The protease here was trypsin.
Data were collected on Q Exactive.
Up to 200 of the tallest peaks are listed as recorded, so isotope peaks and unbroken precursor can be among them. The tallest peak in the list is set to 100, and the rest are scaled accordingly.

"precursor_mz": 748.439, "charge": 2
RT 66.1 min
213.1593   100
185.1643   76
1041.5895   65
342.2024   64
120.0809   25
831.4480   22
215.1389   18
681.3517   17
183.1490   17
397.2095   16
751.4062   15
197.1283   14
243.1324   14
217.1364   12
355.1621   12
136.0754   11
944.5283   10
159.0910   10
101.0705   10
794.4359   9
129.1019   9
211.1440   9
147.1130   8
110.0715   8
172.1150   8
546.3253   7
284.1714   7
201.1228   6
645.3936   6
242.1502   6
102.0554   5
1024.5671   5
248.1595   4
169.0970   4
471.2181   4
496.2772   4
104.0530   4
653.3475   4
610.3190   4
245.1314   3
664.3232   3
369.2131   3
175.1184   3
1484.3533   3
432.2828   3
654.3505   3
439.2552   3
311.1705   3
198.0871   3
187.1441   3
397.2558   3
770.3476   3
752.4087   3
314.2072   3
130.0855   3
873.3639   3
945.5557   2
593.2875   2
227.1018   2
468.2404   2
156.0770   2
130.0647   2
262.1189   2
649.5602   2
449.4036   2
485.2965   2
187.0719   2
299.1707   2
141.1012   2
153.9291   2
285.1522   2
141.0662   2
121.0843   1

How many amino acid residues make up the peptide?
14 residues in total.

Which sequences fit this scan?
VLEIPLGEVNAITK
Match probability: 0.99
Other candidates: none found

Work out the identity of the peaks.
102.0554 [immonium E], 129.1019 [y1-18], 130.0855 [y1-17], 147.1130 [y1], 183.1490 [int. IP-28], 185.1643 [a2], 187.0719 [int. GE], 187.1441 [int. IT-28], 197.1283 [int. IT-18], 211.1440 [int. IP], 213.1593 [b2], 215.1389 [int. IT], 243.1324 [int. LE], 248.1595 [y2], 299.1707 [int. NAI], 314.2072 [a3], 342.2024 [b3], 397.2095 [int. PLGE], 432.2828 [y4], 496.2772 [int. PLGEV], 546.3253 [y5], 610.3190 [int. PLGEVN], 645.3936 [y6], 831.4480 [y8], 944.5283 [y9], 1024.5671 [y10-17], 1041.5895 [y10]

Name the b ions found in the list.
b2 and b3.